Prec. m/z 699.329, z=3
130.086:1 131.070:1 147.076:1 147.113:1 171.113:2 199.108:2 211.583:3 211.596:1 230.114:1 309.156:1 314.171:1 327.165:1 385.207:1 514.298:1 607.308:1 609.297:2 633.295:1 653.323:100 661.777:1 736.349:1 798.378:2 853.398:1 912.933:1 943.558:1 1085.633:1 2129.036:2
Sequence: SSPTQSLSNSNEKESPFEK
Assignment confidence: probable
Mods: none; Chemical formula: C87H138N24O36; Theoretical neutral mass: 2094.9706 Da; Intensity explained: 8%; Bond coverage: 5 of 18; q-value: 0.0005
Peak labels:
- y1-NH3, 130.09
- a2, 147.08
- y1, 147.11
- y5, 607.31
- y6, 736.35
- y14++, 798.38
- y15-H2O++, 853.40
- y16++, 912.93

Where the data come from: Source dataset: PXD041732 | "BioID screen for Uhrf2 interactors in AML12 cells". Source organism: Mus musculus. Recorded for this sample: strain: AML12; material: hepatocyte cell line cells; genotype: doxycycline-inducible Uhrf2-BioID; treatment: doxycycline + MG-132; dose: doxycycline 10 ug/ml, MG-132 5 uM; medium: DMEM, 10% FBS, 1% penicillin/streptomycin, 50 uM biotin; extract: streptavidin pull-down of biotinylated proteins. Digestion protease: trypsin. MS/MS acquired on Q Exactive HF.